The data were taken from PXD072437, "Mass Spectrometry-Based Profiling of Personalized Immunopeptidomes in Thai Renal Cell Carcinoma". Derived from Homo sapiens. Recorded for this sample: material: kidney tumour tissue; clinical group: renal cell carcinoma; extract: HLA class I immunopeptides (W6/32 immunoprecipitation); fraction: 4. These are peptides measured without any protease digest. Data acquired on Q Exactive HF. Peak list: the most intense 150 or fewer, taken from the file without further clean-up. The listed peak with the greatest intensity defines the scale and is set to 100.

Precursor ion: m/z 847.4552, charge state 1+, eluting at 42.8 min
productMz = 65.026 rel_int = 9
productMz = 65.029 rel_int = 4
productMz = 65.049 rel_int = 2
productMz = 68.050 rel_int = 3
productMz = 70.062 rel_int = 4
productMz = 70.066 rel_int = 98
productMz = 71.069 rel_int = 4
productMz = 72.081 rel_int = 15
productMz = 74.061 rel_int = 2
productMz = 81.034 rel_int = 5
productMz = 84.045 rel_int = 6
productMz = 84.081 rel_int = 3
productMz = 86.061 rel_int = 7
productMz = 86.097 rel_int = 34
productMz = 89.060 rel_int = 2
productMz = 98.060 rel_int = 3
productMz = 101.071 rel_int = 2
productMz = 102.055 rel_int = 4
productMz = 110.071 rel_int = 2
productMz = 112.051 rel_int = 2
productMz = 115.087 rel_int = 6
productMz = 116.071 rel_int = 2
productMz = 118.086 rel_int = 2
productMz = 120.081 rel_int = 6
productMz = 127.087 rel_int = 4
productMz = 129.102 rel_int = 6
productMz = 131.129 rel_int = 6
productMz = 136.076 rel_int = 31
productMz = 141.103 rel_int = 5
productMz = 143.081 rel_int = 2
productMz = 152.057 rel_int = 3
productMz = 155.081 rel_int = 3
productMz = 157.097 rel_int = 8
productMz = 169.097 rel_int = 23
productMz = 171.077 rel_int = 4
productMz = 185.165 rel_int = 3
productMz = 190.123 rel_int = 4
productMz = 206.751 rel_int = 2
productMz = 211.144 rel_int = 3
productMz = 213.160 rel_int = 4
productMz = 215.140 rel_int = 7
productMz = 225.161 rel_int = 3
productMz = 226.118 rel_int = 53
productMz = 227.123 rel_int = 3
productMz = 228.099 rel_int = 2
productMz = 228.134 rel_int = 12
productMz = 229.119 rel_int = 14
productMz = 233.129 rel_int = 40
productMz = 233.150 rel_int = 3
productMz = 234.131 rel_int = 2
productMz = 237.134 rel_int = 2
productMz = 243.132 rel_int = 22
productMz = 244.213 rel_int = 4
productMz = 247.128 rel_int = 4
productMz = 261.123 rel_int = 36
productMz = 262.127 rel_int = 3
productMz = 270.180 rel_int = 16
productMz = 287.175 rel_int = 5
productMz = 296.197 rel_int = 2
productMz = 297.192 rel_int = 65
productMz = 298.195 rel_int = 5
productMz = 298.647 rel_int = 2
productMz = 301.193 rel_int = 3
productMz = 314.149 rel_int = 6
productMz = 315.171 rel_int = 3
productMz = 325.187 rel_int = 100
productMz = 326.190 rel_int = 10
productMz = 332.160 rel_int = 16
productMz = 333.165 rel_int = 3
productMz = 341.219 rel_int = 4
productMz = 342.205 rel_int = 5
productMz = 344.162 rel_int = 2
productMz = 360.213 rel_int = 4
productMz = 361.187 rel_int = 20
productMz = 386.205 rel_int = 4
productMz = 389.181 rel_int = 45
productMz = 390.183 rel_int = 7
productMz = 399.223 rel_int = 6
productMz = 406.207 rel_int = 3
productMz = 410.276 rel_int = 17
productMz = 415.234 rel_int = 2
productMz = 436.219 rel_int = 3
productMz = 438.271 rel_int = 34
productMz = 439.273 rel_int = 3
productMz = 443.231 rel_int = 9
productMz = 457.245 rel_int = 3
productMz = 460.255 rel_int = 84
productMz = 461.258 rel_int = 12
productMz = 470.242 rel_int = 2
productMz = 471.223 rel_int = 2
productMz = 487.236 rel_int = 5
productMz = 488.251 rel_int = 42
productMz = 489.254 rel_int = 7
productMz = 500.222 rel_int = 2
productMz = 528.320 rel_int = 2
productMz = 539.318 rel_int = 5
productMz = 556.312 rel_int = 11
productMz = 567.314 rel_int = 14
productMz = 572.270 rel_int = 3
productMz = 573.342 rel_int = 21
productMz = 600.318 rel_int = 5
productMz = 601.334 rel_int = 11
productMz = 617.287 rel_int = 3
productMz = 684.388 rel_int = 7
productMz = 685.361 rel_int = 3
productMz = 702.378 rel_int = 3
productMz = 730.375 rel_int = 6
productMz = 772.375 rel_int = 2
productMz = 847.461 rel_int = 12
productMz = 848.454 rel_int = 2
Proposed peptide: YPAGVLEV (confidence 99%)
Mods: none | Molecular formula: C40H62N8O12 | Mass error: -0.9 ppm | Intensity explained: 70% | Bond coverage: 7 of 7 | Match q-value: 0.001 | Neutral mass: 846.448 Da | Residues whose order the peaks leave open: none
Labelled peaks:
- immonium P, 70.066
- immonium P 13C, 71.069
- immonium V, 72.081
- immonium E-H2O, 84.045
- immonium L/I, 86.097
- immonium E, 102.055
- y1, 118.086
- immonium Y, 136.076
- PAG internal, 226.118
- PAG internal 13C, 227.123
- AGV internal, 228.134
- y2-H2O, 229.119
- a2, 233.129
- a2 13C, 234.131
- y2, 247.128
- b2, 261.123
- b2 13C, 262.127
- GVL internal, 270.180
- PAGV internal, 325.187
- PAGV internal 13C, 326.190
- b3, 332.160
- b3 13C, 333.165
- AGVL internal, 341.219
- y3-H2O, 342.205
- y3, 360.213
- a4, 361.187
- b4, 389.181
- b4 13C, 390.183
- GVLE internal, 399.223
- PAGVL internal, 438.271
- PAGVL internal 13C, 439.273
- a5, 460.255
- a5 13C, 461.258
- b5-H2O, 470.242
- b5, 488.251
- b5 13C, 489.254
- PAGVLE internal, 567.314
- a6, 573.342
- b6, 601.334
- y7, 684.388
- a7, 702.378
- b7, 730.375
- precursor, 847.461